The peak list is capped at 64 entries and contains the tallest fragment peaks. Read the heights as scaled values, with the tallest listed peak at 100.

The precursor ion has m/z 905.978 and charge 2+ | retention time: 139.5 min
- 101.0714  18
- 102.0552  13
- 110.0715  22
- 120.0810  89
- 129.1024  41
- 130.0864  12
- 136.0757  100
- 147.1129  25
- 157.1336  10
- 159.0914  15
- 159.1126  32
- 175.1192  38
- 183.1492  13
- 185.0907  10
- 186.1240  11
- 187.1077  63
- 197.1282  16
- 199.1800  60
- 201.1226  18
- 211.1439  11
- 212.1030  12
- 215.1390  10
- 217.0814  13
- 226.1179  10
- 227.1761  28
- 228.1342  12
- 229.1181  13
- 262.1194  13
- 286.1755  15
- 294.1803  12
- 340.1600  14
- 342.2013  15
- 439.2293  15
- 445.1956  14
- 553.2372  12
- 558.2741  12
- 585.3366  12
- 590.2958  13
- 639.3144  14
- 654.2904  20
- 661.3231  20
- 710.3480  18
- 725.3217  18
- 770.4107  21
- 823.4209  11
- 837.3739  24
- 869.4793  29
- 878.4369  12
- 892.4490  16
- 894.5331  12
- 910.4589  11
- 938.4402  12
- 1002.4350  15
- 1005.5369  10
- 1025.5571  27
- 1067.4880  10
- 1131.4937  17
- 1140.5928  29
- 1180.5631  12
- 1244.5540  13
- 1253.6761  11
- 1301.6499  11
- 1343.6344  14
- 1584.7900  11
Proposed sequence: LLDTDLDGVVTFDLFK
Confidence in the match: 99%
PTMs: none; Formula: C84H131N17O27; Bond coverage: 9 of 15; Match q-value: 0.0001; Source protein: Calpain-1 catalytic subunit (Capn1, O35350); Protein's organism: Mus musculus; Precursor neutral mass: 1809.941 Da
Fragment annotation: 147.1129 -> y1 +K | 294.1803 -> y2 +F | 770.4107 -> y6 | 869.4793 -> y7 +V | 1025.5571 -> y9 +GV | 1140.5928 -> y10 +D | 1253.6761 -> y11 +L | 1584.7900 -> y14 +DTD | 227.1761 -> b2 +LL | 342.2013 -> b3 +D | 558.2741 -> b5 +TD | 129.1024 -> y1-H2O | 130.0864 -> y1-NH3 | 199.1800 -> a2 | 445.1956 -> int(LDTD) | 120.0810 -> imm. F

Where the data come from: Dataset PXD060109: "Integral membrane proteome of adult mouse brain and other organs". This sample is of Mus musculus origin. The protease used was trypsin.